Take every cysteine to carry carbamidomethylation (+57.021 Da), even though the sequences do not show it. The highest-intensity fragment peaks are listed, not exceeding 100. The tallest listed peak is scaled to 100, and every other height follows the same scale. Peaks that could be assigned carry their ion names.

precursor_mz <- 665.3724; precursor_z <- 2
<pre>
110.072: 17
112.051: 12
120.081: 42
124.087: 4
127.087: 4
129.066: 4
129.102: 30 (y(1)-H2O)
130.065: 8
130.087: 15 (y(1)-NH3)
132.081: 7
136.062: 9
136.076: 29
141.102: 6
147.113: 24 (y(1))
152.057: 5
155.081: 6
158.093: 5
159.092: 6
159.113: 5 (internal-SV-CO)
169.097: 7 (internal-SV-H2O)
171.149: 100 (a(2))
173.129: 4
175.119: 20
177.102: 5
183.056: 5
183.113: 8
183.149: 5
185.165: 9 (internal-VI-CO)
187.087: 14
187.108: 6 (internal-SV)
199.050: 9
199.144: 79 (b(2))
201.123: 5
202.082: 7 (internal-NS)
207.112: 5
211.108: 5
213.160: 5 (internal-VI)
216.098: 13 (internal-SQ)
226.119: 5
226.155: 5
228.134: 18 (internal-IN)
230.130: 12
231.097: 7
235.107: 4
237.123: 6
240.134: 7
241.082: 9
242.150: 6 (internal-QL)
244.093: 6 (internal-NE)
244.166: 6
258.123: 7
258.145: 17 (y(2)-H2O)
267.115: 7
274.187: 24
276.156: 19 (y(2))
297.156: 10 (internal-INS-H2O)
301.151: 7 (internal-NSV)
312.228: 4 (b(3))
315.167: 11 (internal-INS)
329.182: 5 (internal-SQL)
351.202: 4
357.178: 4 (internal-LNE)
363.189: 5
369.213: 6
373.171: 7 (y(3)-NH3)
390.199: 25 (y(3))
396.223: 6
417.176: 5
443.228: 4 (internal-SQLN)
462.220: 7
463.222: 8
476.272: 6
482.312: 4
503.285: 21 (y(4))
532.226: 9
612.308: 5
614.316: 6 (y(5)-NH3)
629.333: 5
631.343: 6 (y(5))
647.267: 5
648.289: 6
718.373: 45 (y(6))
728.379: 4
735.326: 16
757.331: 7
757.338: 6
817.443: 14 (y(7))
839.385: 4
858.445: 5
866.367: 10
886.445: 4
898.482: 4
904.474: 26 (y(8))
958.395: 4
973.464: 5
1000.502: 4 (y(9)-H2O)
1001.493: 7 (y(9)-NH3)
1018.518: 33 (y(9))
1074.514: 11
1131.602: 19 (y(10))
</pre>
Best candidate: VVINSVSQLNEK (0.99)
Mods: none
Molecular formula: C57H100N16O20
Precursor mass error: +0.2 ppm
Cleavages seen: 10 of 11
Measured neutral mass: 1328.730 Da

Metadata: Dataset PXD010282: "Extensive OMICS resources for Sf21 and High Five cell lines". Organisms in this study: Spodoptera frugiperda and Trichoplusia ni. Sample details: strain: Sf21; material: cells; extract: tryptic peptides, high pH reversed-phase prefractionated; method: MaxQuant Andromeda peak list, HCD FTMS. Protein digestion was performed with trypsin. The peak lists were processed by MaxQuant, which moves fragments of known charge to their 1+ m/z.